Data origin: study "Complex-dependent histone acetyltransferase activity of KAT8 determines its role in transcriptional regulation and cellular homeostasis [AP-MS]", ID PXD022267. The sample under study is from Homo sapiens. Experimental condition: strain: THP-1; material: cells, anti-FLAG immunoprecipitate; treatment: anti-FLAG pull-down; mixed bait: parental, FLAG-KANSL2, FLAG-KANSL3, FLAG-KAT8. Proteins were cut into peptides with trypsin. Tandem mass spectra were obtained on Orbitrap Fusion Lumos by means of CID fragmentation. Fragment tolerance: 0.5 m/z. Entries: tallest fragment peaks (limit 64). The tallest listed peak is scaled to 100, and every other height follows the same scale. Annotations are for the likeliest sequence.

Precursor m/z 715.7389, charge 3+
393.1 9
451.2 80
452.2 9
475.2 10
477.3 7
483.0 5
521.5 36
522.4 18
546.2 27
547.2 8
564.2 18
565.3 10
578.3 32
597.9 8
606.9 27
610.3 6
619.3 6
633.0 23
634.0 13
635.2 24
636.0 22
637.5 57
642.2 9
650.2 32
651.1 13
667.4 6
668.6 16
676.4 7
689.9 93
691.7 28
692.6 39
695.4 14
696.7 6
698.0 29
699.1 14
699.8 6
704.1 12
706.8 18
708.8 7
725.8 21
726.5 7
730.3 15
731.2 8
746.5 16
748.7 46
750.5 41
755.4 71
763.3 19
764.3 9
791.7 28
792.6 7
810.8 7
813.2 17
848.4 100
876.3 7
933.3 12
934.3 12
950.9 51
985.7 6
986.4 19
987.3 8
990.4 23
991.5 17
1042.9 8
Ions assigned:
b17++: 950.9
b14++: 748.7
b9++: 521.5
y5: 650.2
b10++: 578.3
b13++: 691.7
b3: 546.2
b11++: 606.9
b12++: 635.2
y9: 990.4
b18++: 986.4
y6: 763.3
b15++: 813.2
y9 13C: 991.5
b5: 730.3
y5 13C: 651.1
y8: 933.3
b2: 475.2
y3: 393.1
y6 13C: 764.3
b5 13C: 731.2
b3 13C: 547.2
b11-H2O++: 597.9
y14++: 708.8
Best match: [TMTpro]-AVAPSPSGAIGGLLEQFAR
Posterior probability: 99%
Modifications: a TMTpro tag on the N-terminus
Share of listed intensity explained: 36%
Cleavages seen: 13 of 18
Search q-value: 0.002
Protein match: Phosphatidylinositol-3,5-bisphosphate 3-phosphatase MTMR14 (MTMR14, Q8NCE2)
Order taken from the database: A1-V2, P4-S5, P6-A9